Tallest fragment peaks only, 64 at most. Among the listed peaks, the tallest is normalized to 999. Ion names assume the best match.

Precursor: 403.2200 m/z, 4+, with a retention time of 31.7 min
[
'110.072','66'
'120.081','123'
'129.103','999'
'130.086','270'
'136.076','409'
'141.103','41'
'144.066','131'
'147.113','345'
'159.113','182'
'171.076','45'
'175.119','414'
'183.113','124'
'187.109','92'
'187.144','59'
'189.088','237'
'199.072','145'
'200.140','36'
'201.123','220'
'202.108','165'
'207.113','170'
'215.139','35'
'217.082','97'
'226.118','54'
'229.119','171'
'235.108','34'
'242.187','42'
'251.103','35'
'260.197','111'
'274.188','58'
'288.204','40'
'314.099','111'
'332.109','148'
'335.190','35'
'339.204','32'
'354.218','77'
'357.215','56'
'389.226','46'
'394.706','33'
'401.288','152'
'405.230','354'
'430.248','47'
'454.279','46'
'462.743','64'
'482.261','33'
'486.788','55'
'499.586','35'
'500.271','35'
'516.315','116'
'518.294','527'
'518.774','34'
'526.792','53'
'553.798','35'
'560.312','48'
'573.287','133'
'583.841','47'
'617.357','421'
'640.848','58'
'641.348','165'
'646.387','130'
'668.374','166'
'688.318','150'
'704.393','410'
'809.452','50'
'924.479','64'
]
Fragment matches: 147.113 -> y1+, 260.197 -> y2+, 518.294 -> y5+, 646.387 -> y6+, 809.452 -> y7+, 405.230 -> y7++, 924.479 -> y8+, 462.743 -> y8++, 526.792 -> y9++, 389.226 -> y10+++, 640.848 -> y11++, 229.119 -> b2+, 129.103 -> y1-H2O+, 130.086 -> y1-NH3+, 242.187 -> y2-H2O+, 201.123 -> a2+, 314.099 -> int. DTD-H2O, 332.109 -> int. DTD, 357.215 -> int. DLK, 136.076 -> Imm-Y
Proposed sequence: LDTDLKN(deam)YKGNSIK 0.90
Modifications: deamidation on N7 | Molecular formula: C70H116N18O25 | Calculated monoisotopic mass: 1608.8359 Da | Error: +9.3 ppm | Cleavages seen: 10 of 13 | Species: Homo sapiens | Observed mass: 1608.851 Da | Order not shown by the fragments: L1-D2, G10-S12

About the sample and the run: Sample species: Homo sapiens. The peptides result from digestion with trypsin. Fragmentation method: HCD.